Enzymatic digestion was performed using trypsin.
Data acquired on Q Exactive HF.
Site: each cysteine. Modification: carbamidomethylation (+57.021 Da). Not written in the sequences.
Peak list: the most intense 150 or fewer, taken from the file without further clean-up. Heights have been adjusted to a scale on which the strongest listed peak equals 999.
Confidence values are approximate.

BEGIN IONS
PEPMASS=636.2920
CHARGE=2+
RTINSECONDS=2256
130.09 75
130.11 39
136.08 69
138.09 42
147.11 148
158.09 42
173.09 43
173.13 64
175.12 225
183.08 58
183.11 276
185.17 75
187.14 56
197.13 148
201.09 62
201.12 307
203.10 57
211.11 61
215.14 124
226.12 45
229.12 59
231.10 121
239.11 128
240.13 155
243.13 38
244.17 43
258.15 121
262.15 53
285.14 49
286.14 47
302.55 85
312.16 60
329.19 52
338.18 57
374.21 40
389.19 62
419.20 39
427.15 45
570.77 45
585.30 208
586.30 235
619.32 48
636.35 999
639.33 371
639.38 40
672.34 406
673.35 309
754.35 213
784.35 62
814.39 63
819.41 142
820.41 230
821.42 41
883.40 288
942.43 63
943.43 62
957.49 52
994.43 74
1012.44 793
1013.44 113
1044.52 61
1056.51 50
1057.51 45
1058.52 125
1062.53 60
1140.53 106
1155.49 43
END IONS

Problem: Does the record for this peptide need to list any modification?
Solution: No, there is none to report.

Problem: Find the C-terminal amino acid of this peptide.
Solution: Arginine (R)

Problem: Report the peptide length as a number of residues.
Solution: The peptide has 10 residues.

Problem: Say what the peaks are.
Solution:
immonium Y	136.08
y1-17	158.09
y1	175.12
y2	338.18
b3	389.19
y9^2	570.77
y5	639.33
y6	754.35
y7	883.40
y8-18	994.43
y8	1012.44
y8 iso1	1013.44
y9	1140.53

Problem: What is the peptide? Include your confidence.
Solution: MKEEDAMVYR
Confidence: near certain
Other contenders: none in contention

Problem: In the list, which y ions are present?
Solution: y1, y2, y5, y6, y7, y8 and y9.